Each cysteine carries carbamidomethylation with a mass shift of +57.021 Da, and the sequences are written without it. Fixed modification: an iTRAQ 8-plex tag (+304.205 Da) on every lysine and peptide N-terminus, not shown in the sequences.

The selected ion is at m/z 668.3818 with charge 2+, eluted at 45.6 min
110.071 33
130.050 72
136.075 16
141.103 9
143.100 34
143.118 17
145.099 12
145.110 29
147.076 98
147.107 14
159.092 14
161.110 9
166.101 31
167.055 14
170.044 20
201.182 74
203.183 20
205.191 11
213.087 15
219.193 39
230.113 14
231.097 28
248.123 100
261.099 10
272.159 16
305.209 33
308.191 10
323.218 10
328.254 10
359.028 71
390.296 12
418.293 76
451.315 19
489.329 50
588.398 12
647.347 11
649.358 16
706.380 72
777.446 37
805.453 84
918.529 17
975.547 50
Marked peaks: y1 (147.076); y2 (248.123); b1 (418.293); b2 (489.329); b3 (649.358); b4 (706.380); b5 (805.453); b6 (918.529); b7 (975.547); y1-17 (130.050); y2-18 (230.113); y2-17 (231.097); a1 (390.296); int(GIT) (272.159); tag ion (305.209)
Putative peptide: LACGVIGITQ [99%]
Mass error: -3.3 ppm
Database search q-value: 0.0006
Source protein: Superoxide dismutase [Cu-Zn] (sod1, D5LGN8)
Location: 145-154
Species: Ctenopharyngodon idella
Neutral mass: 1334.749 Da
Residues whose order the peaks leave open: none

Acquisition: Protease for the digest: trypsin. Spectrometer: Q Exactive.